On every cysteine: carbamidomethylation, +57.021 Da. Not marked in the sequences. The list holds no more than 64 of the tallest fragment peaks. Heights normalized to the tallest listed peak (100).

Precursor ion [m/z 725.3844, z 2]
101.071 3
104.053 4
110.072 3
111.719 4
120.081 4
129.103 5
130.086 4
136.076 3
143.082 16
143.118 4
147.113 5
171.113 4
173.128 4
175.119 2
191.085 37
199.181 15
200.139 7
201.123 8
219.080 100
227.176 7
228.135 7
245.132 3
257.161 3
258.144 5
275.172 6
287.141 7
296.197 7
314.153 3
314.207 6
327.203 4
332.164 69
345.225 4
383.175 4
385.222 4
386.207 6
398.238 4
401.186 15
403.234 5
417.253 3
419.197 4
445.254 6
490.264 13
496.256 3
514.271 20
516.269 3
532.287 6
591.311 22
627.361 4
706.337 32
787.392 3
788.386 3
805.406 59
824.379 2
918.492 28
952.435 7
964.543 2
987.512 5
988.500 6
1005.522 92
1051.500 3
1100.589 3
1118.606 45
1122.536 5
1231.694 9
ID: SMIISIVDTSQQK
Match confidence: 0.99
Runners-up: none found
Modifications: none
Calculated mass: 1448.7545 Da
Mass error: -0.2 ppm
Intensity explained: 83%
Bonds covered: 11 of 12
Neutral mass: 1448.754 Da
Order not fixed by the main ion series: S1-M2
What each peak is:
imm Q	101.071
imm M	104.053
y1-H2O	129.103
y1-NH3	130.086
y1	147.113
internal IS-CO	173.128
a2	191.085
internal II-CO	199.181
internal IS	201.123
b2	219.080
internal II	227.176
internal MI	245.132
y2-H2O	257.161
y2-NH3	258.144
y2	275.172
internal IIS-H2O	296.197
b3-H2O	314.153
internal IIS	314.207
b3	332.164
y3-H2O	385.222
y3-NH3	386.207
y3	403.234
y4	490.264
b5-H2O	514.271
b5	532.287
y5	591.311
b6-H2O	627.361
y6	706.337
y7-H2O	787.392
y7-NH3	788.386
y7	805.406
y8	918.492
y9-H2O	987.512
y9-NH3	988.500
y9	1005.522
y10-H2O	1100.589
y10	1118.606
y11	1231.694

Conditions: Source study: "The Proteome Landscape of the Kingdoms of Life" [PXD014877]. Sample details: organism: Gallus gallus; fraction: high-pH fraction 7. Cleaved with trypsin. The spectra come from Q Exactive, and fragmentation was by HCD.